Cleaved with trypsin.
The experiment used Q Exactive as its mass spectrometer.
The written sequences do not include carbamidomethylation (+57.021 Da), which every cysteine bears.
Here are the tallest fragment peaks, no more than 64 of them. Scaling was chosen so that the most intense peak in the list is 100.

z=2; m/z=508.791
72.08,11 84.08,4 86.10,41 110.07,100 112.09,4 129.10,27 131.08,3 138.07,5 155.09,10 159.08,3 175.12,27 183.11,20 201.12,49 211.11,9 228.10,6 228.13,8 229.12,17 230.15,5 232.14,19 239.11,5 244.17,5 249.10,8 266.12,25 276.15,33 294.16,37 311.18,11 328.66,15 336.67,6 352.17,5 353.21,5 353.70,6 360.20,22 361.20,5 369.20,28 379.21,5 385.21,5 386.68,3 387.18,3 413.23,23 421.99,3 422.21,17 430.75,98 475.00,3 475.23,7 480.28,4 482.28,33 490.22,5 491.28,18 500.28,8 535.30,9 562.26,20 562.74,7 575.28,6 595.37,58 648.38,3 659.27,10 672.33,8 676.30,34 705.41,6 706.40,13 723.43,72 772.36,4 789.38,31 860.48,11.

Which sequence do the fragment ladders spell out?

Since the precursor at m/z 508.791 has charge 2+, its neutral mass is 1015.567 Da.

For the y series, read from the C-terminus and start from water plus a proton (19.018):
y1 175.12: +156.10 = R
y2 232.14: +57.02 = G
y3 369.20: +137.06 = H
y4 482.28: +113.08 = L/I
y5 595.37: +113.09 = L/I
y6 723.43: +128.06 = Q
y7 860.48: +137.05 = H
Final y -> MH+: 156.09 = a gap that may be R, or G + V (this step gives no order)

We read the b series from the N-terminus, starting from a proton (1.007):
b? 294.16: +293.15 = a gap that may be H + R (this step gives no order)
b? 422.21: +128.05 = Q
b? 535.30: +113.09 = L/I
b? 648.38: +113.08 = L/I
Last b ion to MH+ minus water: 350.18 = a gap of unknown composition

These singly charged ions give only part of the sequence: [156.09 Da]HQLLHGR. Any L could be I.

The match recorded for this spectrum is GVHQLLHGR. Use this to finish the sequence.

GV accounts for the 156.09 gap (calc. 156.090).
Total: 1015.568 Da calculated, 1015.567 Da from the precursor.

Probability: 0.99
Fragment ions: {"72.08": "imm V", "86.10": "imm L/I", "110.07": "imm H", "112.09": "imm R-NH3", "129.10": "a2", "175.12": "y1", "232.14": "y2", "266.12": "int(HQ)", "276.15": "b3-H2O", "294.16": "b3", "352.17": "y3-NH3", "353.70": "y6-NH3^2+", "369.20": "y3", "379.21": "int(HQL)", "422.21": "b4", "430.75": "y7^2+", "480.28": "y8^2+", "482.28": "y4", "500.28": "prec-NH3^2+", "535.30": "b5", "595.37": "y5", "648.38": "b6", "706.40": "y6-NH3", "723.43": "y6", "860.48": "y7"}
Probable co-eluting peptide: EVLNSDGQR (2+, m/z 509.25): b2 229.12, y3 360.20, y4 475.23, y5 562.26, y6 676.30, y7 789.38